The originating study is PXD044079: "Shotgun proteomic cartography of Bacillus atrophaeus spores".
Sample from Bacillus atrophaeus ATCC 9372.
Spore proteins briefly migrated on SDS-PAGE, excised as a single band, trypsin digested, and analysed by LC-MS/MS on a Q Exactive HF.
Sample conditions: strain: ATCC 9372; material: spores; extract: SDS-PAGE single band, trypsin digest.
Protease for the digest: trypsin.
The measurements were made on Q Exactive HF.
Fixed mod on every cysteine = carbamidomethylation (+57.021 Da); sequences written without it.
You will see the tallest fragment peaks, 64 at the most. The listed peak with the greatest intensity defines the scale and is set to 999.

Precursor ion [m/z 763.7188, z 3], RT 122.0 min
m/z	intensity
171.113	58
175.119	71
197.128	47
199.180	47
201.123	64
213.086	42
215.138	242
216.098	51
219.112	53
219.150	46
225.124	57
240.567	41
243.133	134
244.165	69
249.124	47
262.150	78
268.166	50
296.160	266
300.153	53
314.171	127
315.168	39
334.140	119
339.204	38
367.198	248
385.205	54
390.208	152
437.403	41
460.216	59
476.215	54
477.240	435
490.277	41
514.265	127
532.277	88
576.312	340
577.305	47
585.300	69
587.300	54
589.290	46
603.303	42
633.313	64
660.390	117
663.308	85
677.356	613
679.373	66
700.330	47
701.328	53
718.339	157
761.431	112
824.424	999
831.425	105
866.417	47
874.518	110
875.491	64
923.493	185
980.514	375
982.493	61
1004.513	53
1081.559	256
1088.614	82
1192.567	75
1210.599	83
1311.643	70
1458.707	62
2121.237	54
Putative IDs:
1. ELAAFADIFTETGVFTVSQSR - very high
Calculated mass: 2288.1325 Da; Precursor error: +0.9 ppm; Explained intensity: 76%; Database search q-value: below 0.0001; Protein: Imidazolonepropionase (hutI, A0ABN3ZFY3); Residues: 213-233; Organism: Bacillus atrophaeus; Order not fixed by the main ion series: E1-L2, A6-D7
Fragment ions: y1 = 175.119, internal-TV = 201.123, a2 = 215.138, internal-SQ = 216.098, internal-AF = 219.112, b2-H2O = 225.124, b2 = 243.133, internal-FT = 249.124, y2 = 262.150, b3-H2O = 296.160, internal-ADI = 300.153, b3 = 314.171, internal-FAD = 334.140, b4-H2O = 367.198, b4 = 385.205, y3 = 390.208, y4-NH3 = 460.216, y4 = 477.240, b5-H2O = 514.265, b5 = 532.277, y5 = 576.312, b6-H2O = 585.300, y6 = 677.356, b7-H2O = 700.330, b7 = 718.339, y7 = 824.424, b8 = 831.425, y8 = 923.493, y9 = 980.514, y10 = 1081.559, y11 = 1210.599, y12 = 1311.643, y13 = 1458.707